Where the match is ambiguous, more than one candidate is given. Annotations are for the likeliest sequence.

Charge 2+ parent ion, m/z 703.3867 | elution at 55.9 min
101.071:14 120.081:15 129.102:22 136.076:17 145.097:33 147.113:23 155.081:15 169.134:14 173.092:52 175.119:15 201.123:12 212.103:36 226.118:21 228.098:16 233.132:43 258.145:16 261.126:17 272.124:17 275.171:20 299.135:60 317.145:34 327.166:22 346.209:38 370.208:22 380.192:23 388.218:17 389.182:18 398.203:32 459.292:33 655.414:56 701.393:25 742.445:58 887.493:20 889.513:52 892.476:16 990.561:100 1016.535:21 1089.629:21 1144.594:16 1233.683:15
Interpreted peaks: imm Q (101.07), imm F (120.08), y1-18 (129.10), a2 (145.10), y1 (147.11), b2-18 (155.08), b2 (173.09), int. VT (201.12), b3-18 (212.10), y2-17 (258.15), y2 (275.17), b4-18 (299.14), b4 (317.15), y3 (346.21), b5-18 (398.20), y4 (459.29), y6 (655.41), y7 (742.45), y8 (889.51), y9 (990.56), y10 (1089.63), y12 (1233.68)
Top candidate: ATGSVTFSPVLAQK
Posterior probability: 99%
Competing matches: nothing close
Chemical formula: C63H104N16O20; Monoisotopic mass: 1404.7613 Da; Share of listed intensity explained: 68%; Cleavages seen: 10 of 13; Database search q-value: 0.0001; Species: Ectocarpus siliculosus; Residues whose order the peaks leave open: A1-T2, G3-S4, P9-V10
Apparently also in the isolation window: M(+15.99)LQESVAAELAAR, charge 2, m/z 702.86; its peaks: y1 (175.12), b2 (261.13), b3 (389.18), y7 (701.39), y9 (887.49), y10 (1016.54), y11 (1144.59)

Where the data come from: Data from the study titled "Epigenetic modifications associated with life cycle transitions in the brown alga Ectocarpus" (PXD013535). Sample origin: Ectocarpus siliculosus. Recorded for this sample: strain: Ec32; material: histones from isolated nuclei; extract: acid-extracted histones, SDS-PAGE gel band, protease digest. Peptides were produced with trypsin as the protease. Spectra were recorded on Q Exactive HF-X using HCD fragmentation.